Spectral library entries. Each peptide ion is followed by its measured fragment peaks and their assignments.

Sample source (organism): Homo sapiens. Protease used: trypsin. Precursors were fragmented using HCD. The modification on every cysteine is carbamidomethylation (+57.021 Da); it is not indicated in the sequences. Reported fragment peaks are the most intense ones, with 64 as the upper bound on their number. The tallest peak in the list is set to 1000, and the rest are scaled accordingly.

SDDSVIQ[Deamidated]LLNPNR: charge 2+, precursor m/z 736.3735
119.049[39] 135.171[42] 136.076[96]
137.321[40] 152.066[40] 157.060[78]
158.091[55] [y1-NH3] 169.097[43] 175.119[149] [y1]
179.253[53] 203.066[254] [b2] 210.299[50]
263.010[50] 277.853[54] 284.009[87]
284.123[99] 284.440[64] 313.025[253]
315.042[54] 318.092[312] [b3] 369.104[98]
369.188[95] [y3-NH3] 372.138[96] 386.215[550] [y3]
387.114[284] [b4-H2O] 403.521[79] 405.125[108] [b4]
438.483[59] 458.188[112] 458.442[78]
476.197[76] [a5] 486.183[239] [b5-H2O] 500.259[1000] [y4]
504.197[66] [b5] 613.343[508] [y5] 726.427[456] [y6]
832.977[70] 854.483[109] 855.463[446] [y7]
967.567[127] 968.558[830] [y8] 1016.481[81]
1471.635[84]
ID confidence: confident, 99%

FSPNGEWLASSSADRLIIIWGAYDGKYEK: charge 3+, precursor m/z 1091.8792
120.081[368] [Imm-F] 129.102[201] [y1-H2O] 136.076[217] [Imm-Y]
159.092[280] [Imm-W] 167.082[146] 184.108[127] [internal PN-CO]
207.113[363] [a2] 212.103[519] [internal PN] 213.087[645]
235.107[152] [b2] 253.118[243] 269.124[299] [internal PNG]
272.176[124] 370.172[158] 376.150[370]
381.141[144] 398.167[652] [internal PNGE] 415.197[137]
439.219[287] [y3] 465.198[837] 485.199[137]
567.225[170] 584.247[288] [internal PNGEW] 608.785[137] [y10++]
624.336[851] [y5] 632.268[174] [b6] 680.306[138]
697.324[202] 739.364[209] [y6] 742.862[245]
790.891[140] 799.398[339] 818.343[159] [b7]
855.942[324] 902.431[226] [y7] 903.450[196]
912.996[313] [y15++] 913.512[214] 973.466[247] [y8]
1006.041[145] [y17++] 1007.852[140] 1008.503[307]
1013.850[822] [y27+++] 1030.485[832] [y9] 1043.178[161]
1049.547[137] [y18++] 1086.537[162] 1127.642[182]
1136.586[565] [y20++] 1172.105[1000] [y21++] 1216.563[843] [y10]
1220.125[145] [y22-NH3++] 1228.647[566] [y22++] 1230.120[219]
1313.700[188] 1321.692[564] [y23++] 1329.648[415] [y11]
1386.707[255] 1414.724[347] [y25++] 1442.749[260] [y12]
1459.614[211] 1471.756[161] [y26++] 1472.235[254]
1520.763[291]
ID confidence: confident, 99%

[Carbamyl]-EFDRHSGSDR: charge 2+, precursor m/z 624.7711
102.056[62] [Imm-E] 110.072[182] [Imm-H] 112.088[153] [Imm-R-NH3]
113.072[123] 115.087[126] 116.072[48]
120.081[76] [Imm-F] 129.103[428] 130.087[52]
145.061[67] [a1] 147.113[77] 158.094[72] [y1-NH3]
173.056[160] [b1] 175.120[1000] [y1] 185.165[107]
212.104[47] 213.160[49] 253.167[68]
255.111[61] 275.209[47] 320.646[59] [y6-H2O++]
329.651[70] [y6++] 399.188[94] [y7-NH3++] 407.700[637] [y7++]
434.201[78] [y4] 452.681[42] 464.685[45]
487.190[49] 521.233[228] [y5] 523.766[48]
530.238[82] [y9-NH3++] 538.747[185] [y9++] 548.240[48]
564.253[47] 569.751[44] 574.229[44] [b4-NH3]
577.241[50] 578.262[86] 578.767[86]
585.254[41] 585.754[101] 586.246[66]
587.266[235] 591.255[59] [b4] 592.251[42]
593.267[58] 593.770[125] 594.264[196]
594.762[234] 596.322[75] 598.745[47]
602.273[165] 603.270[583] 605.335[120]
607.254[121] 607.749[122] 609.769[44]
615.770[165] [precursor-H2O++] 616.260[834] [precursor-NH3++] 640.281[108] [y6-H2O]
658.293[333] [y6] 1031.428[112] 1057.401[100] [b9-NH3]
1074.428[134] [b9]
ID confidence: confident, 99%